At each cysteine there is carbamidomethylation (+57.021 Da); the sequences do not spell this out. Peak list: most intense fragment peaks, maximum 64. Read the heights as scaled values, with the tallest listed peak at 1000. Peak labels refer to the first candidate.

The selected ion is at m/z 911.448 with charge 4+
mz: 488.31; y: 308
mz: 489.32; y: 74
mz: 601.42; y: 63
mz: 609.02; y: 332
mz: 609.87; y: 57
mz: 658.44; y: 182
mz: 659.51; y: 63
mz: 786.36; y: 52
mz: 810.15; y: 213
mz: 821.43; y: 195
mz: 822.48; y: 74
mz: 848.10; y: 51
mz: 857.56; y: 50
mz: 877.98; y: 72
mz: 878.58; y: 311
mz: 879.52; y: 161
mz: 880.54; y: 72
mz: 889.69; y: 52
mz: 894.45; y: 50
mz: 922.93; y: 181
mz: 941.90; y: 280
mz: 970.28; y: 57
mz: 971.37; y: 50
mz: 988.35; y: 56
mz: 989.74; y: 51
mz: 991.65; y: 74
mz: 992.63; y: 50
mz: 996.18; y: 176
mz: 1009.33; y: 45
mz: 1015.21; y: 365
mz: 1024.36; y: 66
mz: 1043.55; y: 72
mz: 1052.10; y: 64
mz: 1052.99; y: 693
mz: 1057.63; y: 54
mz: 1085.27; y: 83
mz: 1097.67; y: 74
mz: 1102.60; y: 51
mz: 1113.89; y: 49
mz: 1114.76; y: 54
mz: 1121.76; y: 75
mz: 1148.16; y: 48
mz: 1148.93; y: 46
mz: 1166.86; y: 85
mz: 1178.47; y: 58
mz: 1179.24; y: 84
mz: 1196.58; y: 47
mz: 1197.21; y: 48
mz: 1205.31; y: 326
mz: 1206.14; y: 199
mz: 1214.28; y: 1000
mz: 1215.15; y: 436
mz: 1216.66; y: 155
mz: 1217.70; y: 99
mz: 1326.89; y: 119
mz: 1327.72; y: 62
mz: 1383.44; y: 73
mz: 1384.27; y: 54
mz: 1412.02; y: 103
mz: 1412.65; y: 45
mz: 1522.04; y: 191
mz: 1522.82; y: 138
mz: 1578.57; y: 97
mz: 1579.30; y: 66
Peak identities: 488.31 is y4 | 489.32 is y4 M+1 | 601.42 is y5 | 609.02 is y11++ | 658.44 is y6 | 659.51 is y6 M+1 | 786.36 is b8-H2O | 821.43 is y7 | 822.48 is y7 M+1 | 878.58 is y8 | 879.52 is y8 M+1 | 988.35 is b10 | 991.65 is y9 | 992.63 is y9 M+1 | 1057.63 is b20++ | 1121.76 is b21++ | 1178.47 is b22++ | 1205.31 is b23-H2O++ | 1214.28 is b23++ | 1216.66 is y11 | 1217.70 is y11 M+1 | 1326.89 is b25++ | 1412.02 is b27++ or y26-NH3++ | 1522.04 is b29++ | 1578.57 is b30++
Candidates: {"SISADVCAAINPLFSSVHDEQNAPQLGYGIPIMK": "90%"}
PTMs: only the fixed ones
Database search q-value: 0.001
Organism: Borreliella burgdorferi

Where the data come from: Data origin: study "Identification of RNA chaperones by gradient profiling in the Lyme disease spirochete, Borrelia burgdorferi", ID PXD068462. Organism: Borreliella burgdorferi. Sample conditions: run type: fraction series; strain: B31-5A4; material: cell lysate; medium: BSK-II medium; extract: glycerol gradient 10-40% fraction; fraction: fraction 7. Peptides were produced with trypsin as the protease. The instrument in this experiment was LTQ Orbitrap Velos; ions were fragmented by CID. Fragments were measured at unit resolution, so match them within 0.5 m/z.